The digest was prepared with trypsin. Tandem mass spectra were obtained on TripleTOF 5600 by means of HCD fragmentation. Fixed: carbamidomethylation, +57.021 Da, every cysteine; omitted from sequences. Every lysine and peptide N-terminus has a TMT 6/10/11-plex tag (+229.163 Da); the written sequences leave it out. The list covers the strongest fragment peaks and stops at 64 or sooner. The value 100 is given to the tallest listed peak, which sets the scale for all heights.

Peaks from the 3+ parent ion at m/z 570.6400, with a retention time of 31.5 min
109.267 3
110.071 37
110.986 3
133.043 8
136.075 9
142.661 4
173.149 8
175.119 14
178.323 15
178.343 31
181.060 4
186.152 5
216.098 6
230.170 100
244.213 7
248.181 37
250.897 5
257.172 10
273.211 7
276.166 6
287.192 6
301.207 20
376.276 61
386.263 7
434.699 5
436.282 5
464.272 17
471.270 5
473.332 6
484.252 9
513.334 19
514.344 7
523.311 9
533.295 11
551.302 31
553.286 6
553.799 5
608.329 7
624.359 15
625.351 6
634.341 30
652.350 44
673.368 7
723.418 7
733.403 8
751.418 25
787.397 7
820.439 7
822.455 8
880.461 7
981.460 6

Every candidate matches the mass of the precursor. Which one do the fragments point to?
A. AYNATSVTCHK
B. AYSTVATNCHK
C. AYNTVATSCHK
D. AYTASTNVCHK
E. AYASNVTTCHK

The answer is AYSTVATNCHK, option B. b and y ions matched in the spectrum: 6 for A, 10 for B, 6 for C, 6 for D and 6 for E.

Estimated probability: 99%
Peaks accounted for:
y1: 376.28
y2: 513.33
y2++: 257.17
y3: 673.37
b1: 301.21
b2: 464.27
b3: 551.30
b4: 652.35
b5: 751.42
b6: 822.46
b3-H2O: 533.30
b4-H2O: 634.34
b5-H2O: 733.40
a1: 273.21
a3: 523.31
a4: 624.36
TN internal: 216.10
imm H: 110.07
imm C(cam): 133.04
imm Y: 136.08
cleaved tag: 230.17